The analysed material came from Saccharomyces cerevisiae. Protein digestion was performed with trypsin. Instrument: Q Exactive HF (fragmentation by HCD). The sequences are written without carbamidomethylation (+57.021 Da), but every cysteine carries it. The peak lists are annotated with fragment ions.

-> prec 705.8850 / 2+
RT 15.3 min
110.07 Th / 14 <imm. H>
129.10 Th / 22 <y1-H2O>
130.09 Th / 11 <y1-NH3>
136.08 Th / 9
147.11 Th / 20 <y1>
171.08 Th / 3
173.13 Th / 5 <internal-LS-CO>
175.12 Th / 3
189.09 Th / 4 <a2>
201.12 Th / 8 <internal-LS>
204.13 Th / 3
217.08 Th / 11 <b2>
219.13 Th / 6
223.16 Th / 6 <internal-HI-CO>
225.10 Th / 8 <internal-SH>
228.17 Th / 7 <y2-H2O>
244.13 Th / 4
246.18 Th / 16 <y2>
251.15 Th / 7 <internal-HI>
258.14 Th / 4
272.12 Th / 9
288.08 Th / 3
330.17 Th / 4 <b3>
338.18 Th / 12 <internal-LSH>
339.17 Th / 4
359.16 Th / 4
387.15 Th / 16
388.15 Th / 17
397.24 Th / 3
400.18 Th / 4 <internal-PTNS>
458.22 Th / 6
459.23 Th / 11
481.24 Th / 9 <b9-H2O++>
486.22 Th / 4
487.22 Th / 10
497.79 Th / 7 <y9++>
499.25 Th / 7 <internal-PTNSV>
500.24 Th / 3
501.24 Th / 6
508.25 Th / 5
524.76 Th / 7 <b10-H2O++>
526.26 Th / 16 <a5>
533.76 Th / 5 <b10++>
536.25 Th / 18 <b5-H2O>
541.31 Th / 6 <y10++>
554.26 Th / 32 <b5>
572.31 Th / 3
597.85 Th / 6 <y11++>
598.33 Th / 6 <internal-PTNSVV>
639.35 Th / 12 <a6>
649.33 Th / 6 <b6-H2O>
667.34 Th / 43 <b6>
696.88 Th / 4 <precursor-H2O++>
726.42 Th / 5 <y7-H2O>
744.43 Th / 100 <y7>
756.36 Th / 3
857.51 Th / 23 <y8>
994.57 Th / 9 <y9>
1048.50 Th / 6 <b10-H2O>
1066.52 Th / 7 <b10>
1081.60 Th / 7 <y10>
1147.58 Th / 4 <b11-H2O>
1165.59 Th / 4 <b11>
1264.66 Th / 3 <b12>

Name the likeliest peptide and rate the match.
TDLSHIPTNSVVK
Chance of being right: 0.99
Alternative assignments: none close

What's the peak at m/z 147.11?
mz=147.11; ion=y1; description=the last residue (K), charge 1+

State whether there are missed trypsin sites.
No missed sites.

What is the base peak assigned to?
Peak at m/z 744.43, assigned y7: the last 7 residues (PTNSVVK), charge 1+.

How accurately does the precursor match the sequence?
Calculated m/z 705.8830 implies an error of +2.8 ppm.